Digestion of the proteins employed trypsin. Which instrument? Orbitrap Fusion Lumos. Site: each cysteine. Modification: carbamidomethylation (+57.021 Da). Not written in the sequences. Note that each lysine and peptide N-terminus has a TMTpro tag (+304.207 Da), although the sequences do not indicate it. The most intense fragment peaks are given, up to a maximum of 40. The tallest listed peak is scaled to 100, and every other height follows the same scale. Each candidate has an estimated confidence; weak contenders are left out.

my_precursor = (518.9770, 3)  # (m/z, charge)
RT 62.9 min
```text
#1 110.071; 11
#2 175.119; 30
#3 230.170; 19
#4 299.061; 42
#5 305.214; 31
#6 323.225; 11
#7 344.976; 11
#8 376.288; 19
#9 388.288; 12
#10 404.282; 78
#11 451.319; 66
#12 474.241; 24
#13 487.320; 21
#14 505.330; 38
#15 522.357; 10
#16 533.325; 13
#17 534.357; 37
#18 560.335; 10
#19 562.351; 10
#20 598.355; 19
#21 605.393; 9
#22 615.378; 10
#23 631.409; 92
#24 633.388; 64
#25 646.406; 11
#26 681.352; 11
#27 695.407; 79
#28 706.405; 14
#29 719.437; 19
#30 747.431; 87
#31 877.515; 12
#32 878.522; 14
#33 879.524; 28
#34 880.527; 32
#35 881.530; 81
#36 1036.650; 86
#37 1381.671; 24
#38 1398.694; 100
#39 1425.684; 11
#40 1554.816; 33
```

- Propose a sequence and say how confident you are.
  VTQNLPM[+15.9949]K (0.99)

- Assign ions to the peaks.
  y1+ = 451.319, y2+ = 598.355, y3+ = 695.407, b1+ = 404.282, b2+ = 505.330, b3+ = 633.388, b4+ = 747.431, y2-CH4SO+ = 534.357, y3-CH4SO+ = 631.409, b2-H2O+ = 487.320, b3-H2O+ = 615.378, a1+ = 376.288, a3+ = 605.393, a4+ = 719.437, intact tag = 305.214